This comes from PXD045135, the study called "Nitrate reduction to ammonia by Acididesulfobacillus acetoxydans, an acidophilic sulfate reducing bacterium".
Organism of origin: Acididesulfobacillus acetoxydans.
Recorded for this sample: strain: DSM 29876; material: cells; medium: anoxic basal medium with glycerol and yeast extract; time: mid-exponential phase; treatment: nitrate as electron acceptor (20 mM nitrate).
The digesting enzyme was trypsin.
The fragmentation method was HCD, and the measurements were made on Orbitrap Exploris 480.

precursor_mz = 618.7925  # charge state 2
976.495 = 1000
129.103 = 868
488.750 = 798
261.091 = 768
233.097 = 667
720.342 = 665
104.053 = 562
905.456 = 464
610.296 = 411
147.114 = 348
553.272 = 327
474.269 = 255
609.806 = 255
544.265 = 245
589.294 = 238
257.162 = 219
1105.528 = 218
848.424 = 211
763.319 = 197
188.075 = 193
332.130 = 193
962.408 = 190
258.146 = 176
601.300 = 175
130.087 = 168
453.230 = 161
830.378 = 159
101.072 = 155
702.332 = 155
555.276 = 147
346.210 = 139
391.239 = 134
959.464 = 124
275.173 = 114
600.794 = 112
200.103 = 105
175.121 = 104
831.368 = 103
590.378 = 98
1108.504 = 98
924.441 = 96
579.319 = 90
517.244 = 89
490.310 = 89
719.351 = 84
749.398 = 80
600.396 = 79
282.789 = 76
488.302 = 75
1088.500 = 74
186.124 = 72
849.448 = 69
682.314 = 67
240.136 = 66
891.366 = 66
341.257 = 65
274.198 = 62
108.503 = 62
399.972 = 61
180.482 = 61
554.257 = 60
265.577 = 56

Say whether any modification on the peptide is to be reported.
Modifications to report: none.

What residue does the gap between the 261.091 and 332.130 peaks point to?
The separation is 71.039, consistent with alanine (A) at residue mass 71.037.

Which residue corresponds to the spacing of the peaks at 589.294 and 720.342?
The gap amounts to 131.048; the matching residue is methionine (M) at residue mass 131.040.

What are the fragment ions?
101.072 -> imm Q, 104.053 -> imm M, 129.103 -> y1-18, 130.087 -> y1-17, 147.114 -> y1, 186.124 -> internal GK, 200.103 -> internal QA, 233.097 -> a2, 257.162 -> y2-18, 258.146 -> y2-17, 261.091 -> b2, 275.173 -> y2, 332.130 -> b3, 346.210 -> y3, 453.230 -> y8^2+, 474.269 -> y4, 488.750 -> y9^2+, 517.244 -> b5, 544.265 -> y10-18^2+, 553.272 -> y10^2+, 589.294 -> y5, 702.332 -> y6-18, 720.342 -> y6, 763.319 -> b7, 848.424 -> y7, 891.366 -> b8, 905.456 -> y8, 959.464 -> y9-17, 962.408 -> b9, 976.495 -> y9, 1088.500 -> y10-17, 1105.528 -> y10

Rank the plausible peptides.
MEAGKMDQAQK
Probability: 99%
Other contenders: none

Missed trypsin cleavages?
1, located after K5.

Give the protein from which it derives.
Interconverting Keto-and Enol-Groups (DEACI_1564, A0A8S0W887), residues 6 to 16.